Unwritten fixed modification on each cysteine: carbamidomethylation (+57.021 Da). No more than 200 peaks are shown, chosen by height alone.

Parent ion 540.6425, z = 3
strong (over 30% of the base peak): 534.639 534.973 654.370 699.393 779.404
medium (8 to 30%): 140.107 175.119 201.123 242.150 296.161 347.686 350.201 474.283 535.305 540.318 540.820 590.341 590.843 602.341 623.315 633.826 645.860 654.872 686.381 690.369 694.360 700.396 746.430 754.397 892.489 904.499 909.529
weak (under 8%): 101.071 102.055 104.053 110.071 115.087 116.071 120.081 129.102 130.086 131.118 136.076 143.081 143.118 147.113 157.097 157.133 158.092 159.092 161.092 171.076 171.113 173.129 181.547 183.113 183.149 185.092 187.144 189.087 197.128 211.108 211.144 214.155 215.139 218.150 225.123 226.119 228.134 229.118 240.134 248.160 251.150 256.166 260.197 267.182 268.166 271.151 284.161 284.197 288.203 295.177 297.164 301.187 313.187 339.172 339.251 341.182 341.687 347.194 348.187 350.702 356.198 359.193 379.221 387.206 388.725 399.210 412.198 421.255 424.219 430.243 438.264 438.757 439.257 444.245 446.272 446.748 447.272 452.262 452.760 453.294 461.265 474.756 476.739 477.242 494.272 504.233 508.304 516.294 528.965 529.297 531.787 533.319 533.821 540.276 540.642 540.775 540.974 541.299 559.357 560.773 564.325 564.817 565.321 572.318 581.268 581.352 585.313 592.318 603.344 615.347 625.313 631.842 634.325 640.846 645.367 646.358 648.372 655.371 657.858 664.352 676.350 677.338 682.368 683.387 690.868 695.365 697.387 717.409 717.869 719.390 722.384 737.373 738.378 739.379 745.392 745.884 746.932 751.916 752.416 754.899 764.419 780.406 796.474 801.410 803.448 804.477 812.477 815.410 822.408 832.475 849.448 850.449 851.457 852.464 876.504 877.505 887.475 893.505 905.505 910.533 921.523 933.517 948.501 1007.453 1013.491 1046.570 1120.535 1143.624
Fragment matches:
m/z 175.119: y1
m/z 288.203: y2
m/z 474.283: y3
m/z 602.341: y4
m/z 699.393: y5
m/z 350.201: y5^2
m/z 812.477: y6
m/z 909.529: y7
m/z 533.319: y8^2
m/z 590.341: y9^2
m/z 654.370: y10^2
m/z 746.430: y11^2
m/z 313.187: b2
m/z 157.097: b2^2
m/z 356.198: b5^2
m/z 921.523: b7
m/z 461.265: b7^2
m/z 158.092: y1-NH3
m/z 585.313: y4-NH3
m/z 682.368: y5-NH3
m/z 341.687: y5-NH3^2
m/z 645.860: y10-NH3^2
m/z 295.177: b2-H2O
m/z 296.161: b2-NH3
m/z 424.219: b3-NH3
m/z 694.360: b5-NH3
m/z 347.194: b5-H2O^2
m/z 347.686: b5-NH3^2
m/z 904.499: b7-NH3
m/z 452.262: b7-H2O^2
m/z 564.817: b9-H2O^2
m/z 657.858: b10-H2O^2
m/z 101.071: a1
m/z 534.639: precursor-H2O^3
m/z 540.642: precursor^3
m/z 183.149: int(PI-CO)
m/z 211.144: int(PI)
m/z 226.119: int(PQ)
m/z 271.151: int(NR)
m/z 399.210: int(QNR)
m/z 412.198: int(PQW)
m/z 159.092: immonium W
m/z 297.164: b2-NH3 13C
m/z 348.187: b5-NH3^2 13C
m/z 350.702: y5^2 13C
m/z 452.760: b7-H2O^2 13C
m/z 533.821: y8^2 13C
m/z 534.973: precursor-H2O^3 13C
m/z 535.305: precursor-H2O^3 13C2
m/z 540.974: precursor^3 13C
m/z 565.321: b9-H2O^2 13C
m/z 590.843: y9^2 13C
m/z 603.344: y4 13C
m/z 646.358: y10-NH3^2 13C
m/z 654.872: y10^2 13C
m/z 655.371: y10^2 13C2
m/z 695.365: b5-NH3 13C
m/z 700.396: y5 13C
m/z 746.932: y11^2 13C
m/z 905.505: b7-NH3 13C
m/z 910.533: y7 13C
Ranked matches: {"QK(+56.03)QNRPIPQWIR": 0.90}
Theoretical neutral mass: 1618.9056 Da
Explained intensity: 52%
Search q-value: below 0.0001
Order not fixed by the main ion series: none

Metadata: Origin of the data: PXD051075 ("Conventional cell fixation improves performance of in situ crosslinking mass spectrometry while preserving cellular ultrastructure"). The study's record names Escherichia coli and Homo sapiens. Sample details: strain: A549; material: cells; treatment: 4% formaldehyde fixation; dose: 1 mM labeling reagent; time: 30 min labeling; medium: Ham's F-12K with 10% FBS. Digested with trypsin. Data were collected with HCD fragmentation on Orbitrap Eclipse.